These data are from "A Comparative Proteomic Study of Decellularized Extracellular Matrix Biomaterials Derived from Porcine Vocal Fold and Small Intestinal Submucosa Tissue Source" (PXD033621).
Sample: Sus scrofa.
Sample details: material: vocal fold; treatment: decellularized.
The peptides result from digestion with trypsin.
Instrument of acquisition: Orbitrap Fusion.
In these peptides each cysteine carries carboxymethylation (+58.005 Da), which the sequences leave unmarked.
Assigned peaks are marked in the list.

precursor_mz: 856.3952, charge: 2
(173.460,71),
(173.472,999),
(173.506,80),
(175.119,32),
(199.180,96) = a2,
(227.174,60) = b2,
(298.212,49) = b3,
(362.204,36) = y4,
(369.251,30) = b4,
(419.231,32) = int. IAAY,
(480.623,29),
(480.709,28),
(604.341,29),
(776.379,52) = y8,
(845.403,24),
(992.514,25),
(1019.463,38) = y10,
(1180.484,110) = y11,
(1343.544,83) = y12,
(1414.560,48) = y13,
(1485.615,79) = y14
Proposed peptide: LIAAYCNEGDIEGASK
Match probability: 99%
Other contenders: none found
PTMs: only the fixed ones
Molecular formula: C72H114N18O28S
Calculated monoisotopic mass: 1710.7771 Da
Precursor mass error: -0.7 ppm
Explained intensity: 35%
Backbone bonds with an ion: 7 of 15
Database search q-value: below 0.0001
Precursor neutral mass: 1710.776 Da
Residues whose order the peaks leave open: N7-E8, G9-E12, G13-K16